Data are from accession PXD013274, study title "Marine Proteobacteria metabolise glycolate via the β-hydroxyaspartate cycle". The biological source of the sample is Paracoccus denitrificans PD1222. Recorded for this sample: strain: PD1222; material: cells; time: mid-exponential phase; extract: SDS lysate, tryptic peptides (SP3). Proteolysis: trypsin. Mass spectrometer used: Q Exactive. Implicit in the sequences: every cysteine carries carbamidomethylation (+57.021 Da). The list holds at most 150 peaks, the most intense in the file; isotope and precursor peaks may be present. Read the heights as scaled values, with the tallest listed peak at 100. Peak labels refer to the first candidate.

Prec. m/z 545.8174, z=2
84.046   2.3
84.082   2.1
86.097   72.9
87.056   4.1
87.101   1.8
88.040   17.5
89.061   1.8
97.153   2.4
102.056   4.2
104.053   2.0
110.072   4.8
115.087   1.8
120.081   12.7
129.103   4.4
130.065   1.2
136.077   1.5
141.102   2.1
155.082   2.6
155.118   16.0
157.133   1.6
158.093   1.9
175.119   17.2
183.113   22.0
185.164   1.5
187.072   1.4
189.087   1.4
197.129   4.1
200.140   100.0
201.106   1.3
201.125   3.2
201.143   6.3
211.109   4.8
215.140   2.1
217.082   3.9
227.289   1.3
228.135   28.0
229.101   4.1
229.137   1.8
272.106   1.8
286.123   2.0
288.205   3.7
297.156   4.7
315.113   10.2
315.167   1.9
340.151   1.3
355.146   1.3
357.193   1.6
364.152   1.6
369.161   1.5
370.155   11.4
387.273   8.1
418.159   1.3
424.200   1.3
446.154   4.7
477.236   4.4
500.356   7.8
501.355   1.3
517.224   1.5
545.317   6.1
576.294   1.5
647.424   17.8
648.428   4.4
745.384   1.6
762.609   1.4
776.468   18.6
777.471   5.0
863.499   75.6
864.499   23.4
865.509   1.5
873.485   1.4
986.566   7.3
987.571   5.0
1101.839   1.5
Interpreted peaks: 175.12 y1 +R, 288.21 y2 +L, 387.27 y3 +V, 500.36 y4 +L, 647.42 y5 +F, 776.47 y6 +E, 863.50 y7 +S, 228.14 b2 +NL, 315.17 b3 +S, 158.09 y1-NH3, 211.11 b2-NH3, 297.16 b3-H2O, 87.06 a1, 200.14 a2, 183.11 int LS-H2O, 189.09 int SE-CO, 201.13 int LS, 217.08 int SE, 364.15 int SEF, 477.24 int LSEF, 84.05 imm. E-H2O, 86.10 imm. L/I, 102.06 imm. E, 120.08 imm. F, 87.10 imm. L/I M+1, 201.14 a2 M+1, 229.14 b2 M+1, 501.36 y4 M+1, 648.43 y5 M+1, 777.47 y6 M+1, 864.50 y7 M+1, 865.51 y7 M+2
Best match: NLSEFLVLR (0.99)
Elemental formula: C50H83N13O14
Mass error: +1.8 ppm
Matched intensity: 77%
Protein match: Deferrochelatase (Pden_1735, A1B2T8)
Protein's organism: Paracoccus denitrificans
Measured neutral mass: 1089.620 Da